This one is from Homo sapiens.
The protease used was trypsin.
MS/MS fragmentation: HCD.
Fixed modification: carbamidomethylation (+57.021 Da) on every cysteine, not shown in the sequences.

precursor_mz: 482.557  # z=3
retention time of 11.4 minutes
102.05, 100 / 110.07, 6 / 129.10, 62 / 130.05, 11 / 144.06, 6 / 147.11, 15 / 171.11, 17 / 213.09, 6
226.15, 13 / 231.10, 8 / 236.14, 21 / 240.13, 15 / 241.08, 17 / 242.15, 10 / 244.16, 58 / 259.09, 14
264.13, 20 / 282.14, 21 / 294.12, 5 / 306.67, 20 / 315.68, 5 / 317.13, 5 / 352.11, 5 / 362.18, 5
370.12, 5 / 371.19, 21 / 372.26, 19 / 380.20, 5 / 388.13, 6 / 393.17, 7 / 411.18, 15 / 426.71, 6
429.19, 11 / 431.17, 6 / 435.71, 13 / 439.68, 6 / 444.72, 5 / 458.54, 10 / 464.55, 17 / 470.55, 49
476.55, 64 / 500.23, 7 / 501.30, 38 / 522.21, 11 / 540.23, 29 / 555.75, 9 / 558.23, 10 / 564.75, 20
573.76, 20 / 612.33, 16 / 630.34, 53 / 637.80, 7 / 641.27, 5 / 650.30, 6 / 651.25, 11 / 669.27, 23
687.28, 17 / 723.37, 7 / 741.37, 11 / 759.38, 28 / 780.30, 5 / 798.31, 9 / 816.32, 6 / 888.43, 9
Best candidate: [Acetyl]-EKEEEEEEKPK (prob. 99%)
Theoretical neutral mass: 1444.6569 Da
Cleavages seen: 10 of 10
Protein's organism: Homo sapiens
Fragment annotation: 102.05 imm. E | 129.10 y1-H2O | 144.06 a1 | 147.11 y1 | 226.15 y2-H2O | 231.10 EE-CO internal | 241.08 EE-H2O internal | 242.15 y4-H2O^2 | 244.16 y2 | 259.09 EE internal | 282.14 b2-H2O | 306.67 y5-H2O^2 | 315.68 y5^2 | 370.12 EEE-H2O internal | 371.19 y6-H2O^2 | 372.26 y3 | 380.20 y6^2 | 388.13 EEE internal | 411.18 b3-H2O | 429.19 b3 | 435.71 y7-H2O^2 | 444.72 y7^2 | 476.55 precursor-H2O^3 | 500.23 y8-H2O^2 | 501.30 y4 | 540.23 b4-H2O | 558.23 b4 | 564.75 y9-H2O^2 | 573.76 y9^2 | 612.33 y5-H2O | 630.34 y5 | 637.80 y10^2 | 641.27 b10-H2O^2 | 669.27 b5-H2O | 687.28 b5 | 741.37 y6-H2O | 759.38 y6 | 798.31 b6-H2O | 816.32 b6 | 888.43 y7